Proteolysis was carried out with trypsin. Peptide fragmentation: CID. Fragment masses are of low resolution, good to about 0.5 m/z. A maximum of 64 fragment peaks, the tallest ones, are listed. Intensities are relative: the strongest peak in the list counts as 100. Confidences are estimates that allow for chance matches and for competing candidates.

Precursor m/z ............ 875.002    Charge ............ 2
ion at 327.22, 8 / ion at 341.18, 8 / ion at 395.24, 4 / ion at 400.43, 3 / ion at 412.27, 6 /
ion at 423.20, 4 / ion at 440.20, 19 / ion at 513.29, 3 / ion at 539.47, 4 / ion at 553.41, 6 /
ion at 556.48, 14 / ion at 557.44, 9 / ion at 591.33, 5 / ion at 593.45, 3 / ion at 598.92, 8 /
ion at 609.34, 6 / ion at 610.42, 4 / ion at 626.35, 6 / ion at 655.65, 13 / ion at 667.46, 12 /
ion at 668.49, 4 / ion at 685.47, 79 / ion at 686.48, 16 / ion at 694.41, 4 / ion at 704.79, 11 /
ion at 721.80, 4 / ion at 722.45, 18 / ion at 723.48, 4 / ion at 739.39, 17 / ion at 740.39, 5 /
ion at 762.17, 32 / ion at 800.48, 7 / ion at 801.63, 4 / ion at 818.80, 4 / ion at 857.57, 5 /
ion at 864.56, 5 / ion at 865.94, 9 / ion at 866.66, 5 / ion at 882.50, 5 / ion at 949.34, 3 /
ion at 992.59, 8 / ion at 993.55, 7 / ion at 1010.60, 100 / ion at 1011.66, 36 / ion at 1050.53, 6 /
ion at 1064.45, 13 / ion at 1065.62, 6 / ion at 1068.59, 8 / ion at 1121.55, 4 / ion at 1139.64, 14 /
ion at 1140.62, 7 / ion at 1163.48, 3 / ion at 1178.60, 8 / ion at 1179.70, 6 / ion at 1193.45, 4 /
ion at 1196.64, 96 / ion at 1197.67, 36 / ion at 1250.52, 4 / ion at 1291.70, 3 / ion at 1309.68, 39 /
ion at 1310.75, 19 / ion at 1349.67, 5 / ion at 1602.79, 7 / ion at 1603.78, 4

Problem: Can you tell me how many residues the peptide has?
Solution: 16 amino acid residues.

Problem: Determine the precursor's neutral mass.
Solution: Result 1747.989 Da; calc: (m/z − 1.00728) × 2.

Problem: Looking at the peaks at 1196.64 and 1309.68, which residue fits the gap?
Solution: The gap amounts to 113.04; the matching residue is leucine or isoleucine (L/I) at residue mass 113.08.

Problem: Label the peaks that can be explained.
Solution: 556.48 y5; 685.47 y6 +E; 800.48 y7 +D; 1010.60 y9 +PI; 1139.64 y10 +E; 1196.64 y11 +G; 598.92 y11++; 1309.68 y12 +I; 655.65 y12++; 704.79 y13++ +V; 762.17 y14++ +N; 341.18 b3 +IIN; 440.20 b4 +V; 553.41 b5 +I; 610.42 b6 +G; 739.39 b7 +E; 1064.45 b10 +PID; 1349.67 b12 +ER; 1602.79 b15 +GPV; 667.46 y6-H2O; 992.59 y9-H2O; 1121.55 y10-H2O; 1178.60 y11-H2O; 1291.70 y12-H2O; 423.20 b4-NH3; 593.45 b6-NH3; 722.45 b7-NH3; 412.27 a4; 865.94 prec-H2O++; 668.49 y6-H2O isotope; 686.48 y6 isotope; 723.48 b7-NH3 isotope; 740.39 b7 isotope; 801.63 y7 isotope; 1011.66 y9 isotope; 1065.62 b10 isotope; 1140.62 y10 isotope; 1179.70 y11-H2O isotope; 1197.67 y11 isotope; 1310.75 y12 isotope; 1603.78 b15 isotope

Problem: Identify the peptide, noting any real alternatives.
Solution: IINVIGEPIDERGPVK, almost certain, 99%

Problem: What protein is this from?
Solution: ATP synthase subunit beta (A0A8W8M9U1), residues 142 to 157; it is shared, with other genes numbering 3.

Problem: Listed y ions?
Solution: y5, y6, y7, y9, y10, y11, y12, y13 and y14.